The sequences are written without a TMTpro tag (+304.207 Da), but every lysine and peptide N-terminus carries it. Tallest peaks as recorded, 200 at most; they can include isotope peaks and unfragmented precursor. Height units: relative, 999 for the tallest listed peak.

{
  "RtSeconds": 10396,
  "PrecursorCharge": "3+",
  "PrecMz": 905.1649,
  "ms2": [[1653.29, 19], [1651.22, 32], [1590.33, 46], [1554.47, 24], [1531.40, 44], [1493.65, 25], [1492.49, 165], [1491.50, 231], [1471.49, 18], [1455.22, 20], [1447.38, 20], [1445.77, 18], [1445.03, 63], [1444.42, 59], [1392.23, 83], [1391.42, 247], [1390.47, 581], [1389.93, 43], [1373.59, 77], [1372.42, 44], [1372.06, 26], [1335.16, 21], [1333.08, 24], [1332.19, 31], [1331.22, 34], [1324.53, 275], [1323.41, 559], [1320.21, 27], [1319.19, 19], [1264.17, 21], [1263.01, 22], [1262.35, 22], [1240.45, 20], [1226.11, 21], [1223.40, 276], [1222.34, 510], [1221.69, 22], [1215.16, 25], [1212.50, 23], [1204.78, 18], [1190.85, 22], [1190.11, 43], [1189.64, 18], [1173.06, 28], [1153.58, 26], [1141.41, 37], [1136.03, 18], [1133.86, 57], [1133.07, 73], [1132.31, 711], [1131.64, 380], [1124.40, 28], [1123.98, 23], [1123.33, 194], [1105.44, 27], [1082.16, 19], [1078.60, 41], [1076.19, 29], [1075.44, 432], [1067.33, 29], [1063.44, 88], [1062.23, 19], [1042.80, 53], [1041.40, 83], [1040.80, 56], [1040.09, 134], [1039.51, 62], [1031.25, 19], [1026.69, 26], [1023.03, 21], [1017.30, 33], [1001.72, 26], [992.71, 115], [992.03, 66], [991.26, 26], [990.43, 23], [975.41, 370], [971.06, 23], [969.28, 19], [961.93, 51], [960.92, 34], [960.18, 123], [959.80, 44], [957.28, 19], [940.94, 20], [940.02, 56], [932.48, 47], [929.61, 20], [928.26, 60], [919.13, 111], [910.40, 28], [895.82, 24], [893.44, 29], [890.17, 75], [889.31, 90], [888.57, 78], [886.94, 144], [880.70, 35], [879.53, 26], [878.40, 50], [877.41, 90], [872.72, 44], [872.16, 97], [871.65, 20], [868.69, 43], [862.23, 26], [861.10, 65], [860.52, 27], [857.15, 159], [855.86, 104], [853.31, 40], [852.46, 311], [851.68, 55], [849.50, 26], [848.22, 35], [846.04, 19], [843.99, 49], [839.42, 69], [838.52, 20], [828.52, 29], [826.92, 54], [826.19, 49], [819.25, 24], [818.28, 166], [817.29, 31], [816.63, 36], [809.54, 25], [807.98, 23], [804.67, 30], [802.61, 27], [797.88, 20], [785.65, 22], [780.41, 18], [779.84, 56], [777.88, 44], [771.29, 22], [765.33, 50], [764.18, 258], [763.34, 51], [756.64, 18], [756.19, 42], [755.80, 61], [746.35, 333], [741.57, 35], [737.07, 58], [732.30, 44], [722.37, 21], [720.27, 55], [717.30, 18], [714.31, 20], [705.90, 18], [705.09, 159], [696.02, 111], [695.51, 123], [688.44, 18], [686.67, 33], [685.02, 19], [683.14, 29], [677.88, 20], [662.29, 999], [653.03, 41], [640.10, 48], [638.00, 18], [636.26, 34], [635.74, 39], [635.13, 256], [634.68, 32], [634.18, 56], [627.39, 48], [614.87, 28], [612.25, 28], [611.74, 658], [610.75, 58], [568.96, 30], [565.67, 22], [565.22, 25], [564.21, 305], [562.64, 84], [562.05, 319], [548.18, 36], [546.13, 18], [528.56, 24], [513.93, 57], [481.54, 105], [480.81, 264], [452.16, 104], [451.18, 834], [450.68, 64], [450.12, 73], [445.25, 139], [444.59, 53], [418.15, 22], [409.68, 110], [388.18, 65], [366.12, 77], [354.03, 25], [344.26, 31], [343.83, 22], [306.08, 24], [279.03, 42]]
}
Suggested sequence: GGNTAIAAYVTPETADIEALK (prob. 99%)
Calculated mass: 2712.4831 Da; Mass error: -3.8 ppm; Matched intensity: 59%; Bond coverage: 13 of 20; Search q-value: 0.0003
Interpreted peaks: 451.18 y1, 564.21 y2, 635.13 y3, 764.18 y4, 1063.44 y7, 1390.47 y10, 695.51 y10^2+, 1491.50 y11, 746.35 y11^2+, 705.09 b5, 818.28 b6, 409.68 b6^2+, 889.31 b7, 960.18 b8, 1123.33 b9, 562.05 b9^2+, 1222.34 b10, 611.74 b10^2+, 1323.41 b11, 662.29 b11^2+, 919.13 b16^2+, 975.41 b17^2+, 1075.44 b19^2+, 1132.31 b20^2+, 872.16 b7-NH3, 852.46 b15-H2O^2+, 877.41 y13^2+ or y5, 1040.09 b18^2+ or y17^2+, 452.16 y1 isotope, 565.22 y2 isotope, 705.90 b5 isotope, 765.33 y4 isotope, 819.25 b6 isotope, 1223.40 b10 isotope, 1324.53 b11 isotope, 1391.42 y10 isotope, 1492.49 y11 isotope

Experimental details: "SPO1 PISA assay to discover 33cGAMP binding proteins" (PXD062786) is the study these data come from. Sampled organism(s): Bacillus phage SPO1. Experimental condition: material: phage-infected cell lysate; extract: soluble protein after heat treatment (PISA); multiplexed conditions: buffer control, 3′3′-cGAMP 200 µM, 3′3′-cGG 200 µM; heat gradient 48–58 °C. The digesting enzyme was trypsin. Data were collected with CID fragmentation on Orbitrap Eclipse. Fragments were measured at unit resolution, so match them within 0.5 m/z.